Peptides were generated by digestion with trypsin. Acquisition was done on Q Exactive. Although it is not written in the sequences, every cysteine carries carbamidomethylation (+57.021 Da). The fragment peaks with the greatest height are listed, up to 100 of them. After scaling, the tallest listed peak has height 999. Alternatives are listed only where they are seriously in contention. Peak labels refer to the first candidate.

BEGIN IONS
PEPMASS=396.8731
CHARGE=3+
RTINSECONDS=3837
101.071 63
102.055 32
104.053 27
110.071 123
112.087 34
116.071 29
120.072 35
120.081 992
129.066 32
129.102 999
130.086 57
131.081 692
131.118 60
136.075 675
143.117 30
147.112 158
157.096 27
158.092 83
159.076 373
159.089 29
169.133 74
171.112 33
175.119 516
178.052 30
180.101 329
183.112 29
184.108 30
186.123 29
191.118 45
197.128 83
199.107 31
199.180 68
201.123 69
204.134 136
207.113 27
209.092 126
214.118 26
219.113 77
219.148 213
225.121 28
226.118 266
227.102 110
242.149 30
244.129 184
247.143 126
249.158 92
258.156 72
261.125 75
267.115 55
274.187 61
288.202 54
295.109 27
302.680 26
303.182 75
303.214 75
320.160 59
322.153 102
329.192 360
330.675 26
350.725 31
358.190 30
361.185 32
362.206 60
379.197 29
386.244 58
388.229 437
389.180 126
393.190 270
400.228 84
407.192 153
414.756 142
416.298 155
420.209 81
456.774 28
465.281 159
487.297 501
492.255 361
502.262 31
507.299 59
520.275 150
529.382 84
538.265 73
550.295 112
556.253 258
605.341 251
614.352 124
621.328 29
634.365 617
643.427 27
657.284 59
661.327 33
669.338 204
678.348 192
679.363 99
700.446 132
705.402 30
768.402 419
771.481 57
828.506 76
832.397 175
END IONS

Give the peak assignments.
immonium M (104.053), immonium R-NH3 (112.087), immonium Y (136.075), y1-NH3 (158.092), y1 (175.119), a2 (201.123), y2-CH4SO (258.156), y2 (322.153), y3-CH4SO (329.192), y3 (393.190), y4-CH4SO (492.255), b4-H2O (502.262), b4 (520.275), y8²⁺ (538.265), y4 (556.253), y5-CH4SO (605.341), y5 (669.338), y6-CH4SO (768.402), y6 (832.397)

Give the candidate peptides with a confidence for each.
{"IDKYLYAM[Oxidation]R": "secure"}
Further peaks fit a co-eluting peptide: LM[Oxidation]TGAGNILKR, 3+, precursor 397.23. Ions: b2 (261.125), y2 (303.214), y3 (416.298), y4 (529.382), y5 (643.427), y6 (700.446), y7 (771.481), y8 (828.506)